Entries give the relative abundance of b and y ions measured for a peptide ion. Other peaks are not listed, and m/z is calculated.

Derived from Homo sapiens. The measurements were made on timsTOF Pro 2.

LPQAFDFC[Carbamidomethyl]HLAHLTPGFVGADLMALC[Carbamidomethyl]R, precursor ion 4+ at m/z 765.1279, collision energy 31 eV
1. 519.271; I=1000 "y4"
2. 553.278; I=58 "y10^2"
3. 650.311; I=400 "y5"
4. 703.850; I=84 "y13^2"
5. 763.395; I=677 "y6"
6. 775.882; I=548 "b13^2"
7. 826.406; I=761 "b14^2"
8. 878.422; I=587 "y7"
9. 879.445; I=652 "y16^2"
10. 903.443; I=658 "b16^2"
11. 949.459; I=329 "y8"
12. 971.505; I=432 "y18^2"
13. 976.977; I=826 "b17^2"
14. 1006.481; I=335 "y9"
15. 1055.022; I=562 "b19^2"
16. 1148.054; I=807 "b21^2"

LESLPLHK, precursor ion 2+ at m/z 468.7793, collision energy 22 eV
1. 284.172; I=1000 "y2"
2. 540.303; I=743 "b5"
3. 653.387; I=581 "b6"
4. 694.425; I=826 "y6"
5. 790.446; I=503 "b7"
6. 823.467; I=515 "y7"

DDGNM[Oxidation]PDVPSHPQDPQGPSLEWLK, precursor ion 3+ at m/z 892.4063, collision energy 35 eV
1. 402.126; I=376 "b4"
2. 549.161; I=774 "b5"
3. 639.756; I=519 "b12^2"
4. 646.214; I=432 "b6"
5. 688.403; I=365 "y5"
6. 747.883; I=376 "y13^2"
7. 761.241; I=248 "b7"
8. 860.309; I=921 "b8"
9. 873.855; I=350 "b16^2"
10. 908.455; I=1000 "y16^2"
11. 929.509; I=290 "y8"
12. 957.989; I=274 "y17^2"
13. 1015.503; I=241 "y18^2"
14. 1064.029; I=496 "y19^2"
15. 1137.547; I=384 "y20^2"
16. 1154.620; I=184 "y10"

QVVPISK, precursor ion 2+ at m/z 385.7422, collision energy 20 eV
1. 228.134; I=131 "b2"
2. 234.145; I=98 "y2"
3. 327.203; I=277 "b3"
4. 347.229; I=125 "y3"
5. 424.255; I=182 "b4"
6. 537.340; I=160 "b5"
7. 543.350; I=1000 "y5"
8. 624.372; I=113 "b6"

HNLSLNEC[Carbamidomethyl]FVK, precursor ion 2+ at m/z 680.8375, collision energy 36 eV
1. 365.193; I=903 "b3"
2. 553.280; I=500 "y4"
3. 679.352; I=693 "b6"
4. 682.323; I=541 "y5"
5. 796.366; I=508 "y6"
6. 808.395; I=903 "b7"
7. 909.450; I=363 "y7"
8. 968.425; I=653 "b8"
9. 996.482; I=169 "y8"
10. 1109.566; I=1000 "y9"
11. 1115.494; I=484 "b9"
12. 1214.562; I=242 "b10"
13. 1223.609; I=177 "y10"

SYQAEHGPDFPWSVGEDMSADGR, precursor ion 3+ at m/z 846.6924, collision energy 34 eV
1. 232.140; I=488 "y2"
2. 418.204; I=353 "y4"
3. 450.198; I=328 "b4"
4. 505.237; I=468 "y5"
5. 518.722; I=348 "y10^2"
6. 615.265; I=1000 "b11^2"
7. 636.277; I=527 "y6"
8. 703.804; I=473 "y13^2"
9. 708.304; I=562 "b12^2"
10. 751.304; I=488 "y7"
11. 751.820; I=691 "b13^2"
12. 773.321; I=229 "b7"
13. 801.355; I=383 "b14^2"
14. 829.865; I=801 "b15^2"
15. 880.346; I=333 "y8"
16. 883.378; I=368 "y16^2"
17. 894.387; I=776 "b16^2"
18. 911.889; I=199 "y17^2"
19. 937.368; I=542 "y9"
20. 985.401; I=239 "b9"
21. 1017.420; I=716 "b18^2"
22. 1036.436; I=378 "y10"
23. 1080.458; I=498 "y20^2"
24. 1123.468; I=229 "y11"
25. 1132.469; I=209 "b10"
26. 1144.487; I=483 "y21^2"
27. 1309.548; I=259 "y12"
28. 1502.634; I=358 "b13"

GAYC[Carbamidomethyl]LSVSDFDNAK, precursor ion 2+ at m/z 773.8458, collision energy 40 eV
1. 292.129; I=1000 "b3"
2. 594.288; I=939 "y5"
3. 796.347; I=91 "y7"
4. 895.416; I=858 "y8"
5. 982.448; I=849 "y9"
6. 1095.532; I=525 "y10"

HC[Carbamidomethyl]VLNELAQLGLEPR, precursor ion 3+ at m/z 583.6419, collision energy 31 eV
1. 272.172; I=322 "y2"
2. 298.097; I=141 "b2"
3. 377.171; I=219 "b6^2"
4. 397.165; I=282 "b3"
5. 401.214; I=174 "y3"
6. 433.713; I=207 "b7^2"
7. 510.249; I=218 "b4"
8. 514.298; I=211 "y4"
9. 571.320; I=1000 "y5"
10. 624.292; I=575 "b5"
11. 684.404; I=207 "y6"
12. 753.335; I=328 "b6"
13. 812.462; I=300 "y7"
14. 866.419; I=218 "b7"
15. 883.500; I=328 "y8"
16. 937.456; I=115 "b8"
17. 996.584; I=103 "y9"
18. 1065.515; I=99 "b9"
19. 1235.620; I=73 "b11"

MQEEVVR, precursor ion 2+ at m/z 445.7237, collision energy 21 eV
1. 260.106; I=523 "b2"
2. 373.256; I=893 "y3"
3. 389.149; I=403 "b3"
4. 502.298; I=758 "y4"
5. 518.192; I=191 "b4"
6. 631.341; I=1000 "y5"
7. 716.328; I=440 "b6"
8. 759.400; I=413 "y6"

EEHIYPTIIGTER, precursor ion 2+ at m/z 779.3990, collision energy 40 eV
1. 304.162; I=98 "y2"
2. 396.151; I=1000 "b3"
3. 405.209; I=149 "y3"
4. 462.231; I=195 "y4"
5. 509.235; I=414 "b4"
6. 575.315; I=147 "y5"
7. 672.299; I=635 "b5"
8. 688.399; I=88 "y6"
9. 789.446; I=113 "y7"
10. 870.399; I=60 "b7"
11. 886.499; I=976 "y8"
12. 983.483; I=168 "b8"
13. 1049.563; I=485 "y9"
14. 1096.567; I=78 "b9"
15. 1162.647; I=272 "y10"
16. 1299.706; I=90 "y11"

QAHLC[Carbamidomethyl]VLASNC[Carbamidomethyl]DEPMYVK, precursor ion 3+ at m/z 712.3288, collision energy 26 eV
1. 246.181; I=603 "y2"
2. 355.176; I=477 "b6^2"
3. 409.245; I=451 "y3"
4. 411.718; I=625 "b7^2"
5. 447.237; I=412 "b8^2"
6. 450.246; I=563 "b4"
7. 490.753; I=668 "b9^2"
8. 521.223; I=1000 "y8^2"
9. 540.285; I=650 "y4"
10. 547.774; I=809 "b10^2"
11. 578.244; I=646 "y9^2"
12. 610.277; I=354 "b5"
13. 621.760; I=920 "y10^2"
14. 627.790; I=545 "b11^2"
15. 637.338; I=484 "y5"
16. 657.279; I=419 "y11^2"
17. 685.303; I=610 "b12^2"
18. 709.345; I=949 "b6"
19. 713.821; I=162 "y12^2"
20. 749.824; I=534 "b13^2"
21. 766.380; I=852 "y6"
22. 822.429; I=87 "b7"
23. 863.871; I=412 "b15^2"
24. 881.407; I=740 "y7"
25. 893.466; I=812 "b8"
26. 945.403; I=556 "b16^2"
27. 980.498; I=556 "b9"
28. 994.937; I=263 "b17^2"
29. 1041.438; I=509 "y8"
30. 1094.541; I=285 "b10"
31. 1155.481; I=303 "y9"
32. 1242.513; I=329 "y10"
33. 1254.572; I=368 "b11"
34. 1426.634; I=213 "y12"
35. 1498.641; I=303 "b13"

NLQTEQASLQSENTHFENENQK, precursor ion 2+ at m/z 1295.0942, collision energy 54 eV
1. 389.214; I=544 "y3"
2. 586.283; I=1000 "b5"
3. 632.300; I=746 "y5"
4. 714.342; I=781 "b6"
5. 761.342; I=781 "y6"
6. 785.379; I=605 "b7"
7. 908.411; I=588 "y7"
8. 1113.553; I=605 "b10"
9. 1146.517; I=649 "y9"
10. 1260.560; I=386 "y10"
11. 1476.635; I=193 "y12"